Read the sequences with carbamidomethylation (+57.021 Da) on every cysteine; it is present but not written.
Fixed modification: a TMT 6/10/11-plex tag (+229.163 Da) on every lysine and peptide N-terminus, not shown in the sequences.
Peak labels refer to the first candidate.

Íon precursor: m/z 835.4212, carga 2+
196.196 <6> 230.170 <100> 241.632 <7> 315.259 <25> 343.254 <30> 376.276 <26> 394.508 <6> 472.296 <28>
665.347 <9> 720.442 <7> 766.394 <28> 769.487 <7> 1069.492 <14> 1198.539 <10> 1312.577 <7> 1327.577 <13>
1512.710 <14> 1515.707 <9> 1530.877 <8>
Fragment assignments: cleaved tag 230.170 | a1+ 315.259 | b1+ 343.254 | y1+ 376.276 | b2+ 472.296 | y3+ 665.347 | y4+ 766.394 | y7+ 1069.492 | y8+ 1198.539 | y9+ 1327.577
Match: IEESSETCEK
Posterior probability: 0.99
Other candidates: nothing close
Formula: C63[13C]8H118N14[15N]2O27S | Explained intensity: 80% | Bond coverage: 6 of 9 | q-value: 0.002 | Protein match: Tyrosine-protein kinase Fer (FER, P16591) | Species: Homo sapiens | Measured neutral mass: 1668.828 Da | Residues whose order the peaks leave open: S4-E6, C8-E9

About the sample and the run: Sample: Homo sapiens. Digestion enzyme: trypsin.